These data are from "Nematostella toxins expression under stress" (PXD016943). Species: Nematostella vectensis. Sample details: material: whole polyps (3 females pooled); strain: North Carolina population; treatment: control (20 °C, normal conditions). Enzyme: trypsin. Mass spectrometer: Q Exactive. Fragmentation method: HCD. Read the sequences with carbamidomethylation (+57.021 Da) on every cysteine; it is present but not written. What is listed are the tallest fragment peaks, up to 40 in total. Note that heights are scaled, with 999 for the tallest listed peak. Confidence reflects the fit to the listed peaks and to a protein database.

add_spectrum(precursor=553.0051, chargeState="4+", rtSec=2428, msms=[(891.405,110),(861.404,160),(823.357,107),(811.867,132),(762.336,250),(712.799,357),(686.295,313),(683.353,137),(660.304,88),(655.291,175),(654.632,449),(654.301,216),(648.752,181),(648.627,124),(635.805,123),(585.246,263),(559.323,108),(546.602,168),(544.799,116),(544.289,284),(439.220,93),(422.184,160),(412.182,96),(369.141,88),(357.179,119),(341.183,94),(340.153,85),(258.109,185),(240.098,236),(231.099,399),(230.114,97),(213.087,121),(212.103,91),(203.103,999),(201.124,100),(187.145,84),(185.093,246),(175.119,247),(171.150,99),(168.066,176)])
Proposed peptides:
* TEQEVVVKDNEDHTYSCR 0.99
Modifications: only the fixed ones
Chemical formula: C90H141N27O36S
Calculated monoisotopic mass: 2207.9753 Da
Share of listed intensity explained: 59%
Bonds covered: 11 of 17
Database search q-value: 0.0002
Protein: Calponin-homology (CH) domain-containing protein (NEMVEDRAFT_v1g239614, A7RNL3)
Location: 648-665
Protein's organism: Nematostella vectensis
Observed mass: 2207.991 Da
Order taken from the database: T1-E2, Q3-E4, D9-D12, S16-C17
Annotation:
  203.103 a2
  231.099 b2
  712.799 y11++
  686.295 y5
  585.246 y4
  762.336 y12++
  175.119 y1
  240.098 internal-EQ-H2O
  258.109 internal-EQ
  648.752 y10++
  422.184 y3
  861.404 y14++
  811.867 y13++
  213.087 b2-H2O
  357.179 internal-QEV
  823.357 y6
  230.114 internal-EQ-CO
  412.182 y6++
  660.304 y16+++